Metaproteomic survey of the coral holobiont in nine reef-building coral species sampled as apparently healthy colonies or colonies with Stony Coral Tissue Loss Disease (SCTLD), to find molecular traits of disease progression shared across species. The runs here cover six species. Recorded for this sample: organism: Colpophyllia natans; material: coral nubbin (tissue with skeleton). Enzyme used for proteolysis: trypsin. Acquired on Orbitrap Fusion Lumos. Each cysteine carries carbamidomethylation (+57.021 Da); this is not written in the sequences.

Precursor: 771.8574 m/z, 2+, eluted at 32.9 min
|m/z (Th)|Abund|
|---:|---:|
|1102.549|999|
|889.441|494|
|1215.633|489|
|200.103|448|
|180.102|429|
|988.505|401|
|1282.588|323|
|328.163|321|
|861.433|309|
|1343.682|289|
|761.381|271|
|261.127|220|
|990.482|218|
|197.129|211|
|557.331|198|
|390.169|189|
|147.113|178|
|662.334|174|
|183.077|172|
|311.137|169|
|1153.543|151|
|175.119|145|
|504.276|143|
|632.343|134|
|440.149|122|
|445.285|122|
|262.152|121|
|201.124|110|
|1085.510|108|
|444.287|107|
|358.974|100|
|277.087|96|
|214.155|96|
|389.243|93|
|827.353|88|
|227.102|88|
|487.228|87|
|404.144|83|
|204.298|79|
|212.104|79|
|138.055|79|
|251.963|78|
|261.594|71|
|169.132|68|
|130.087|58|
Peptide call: IM(ox)EYEAQSADIEK 99%
Molecular formula: C65H103N15O26S
Monoisotopic mass: 1541.6919 Da
Error: +5.4 ppm
Share of listed intensity explained: 27%
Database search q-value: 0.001
Order taken from the database: I1-M2, A6-Q7, S8-A9, I11-E12
Peak assignments: y11 = 1282.588, y8 = 861.433, b2 = 261.127, y9 = 990.482, b2-64 = 197.129, b3 = 390.169, y1 = 147.113, y6 = 662.334, y10 = 1153.543, y4 = 504.276, M(ox)EY internal = 440.149, y3 = 389.243, y9-17^2 = 487.228, y1-17 = 130.087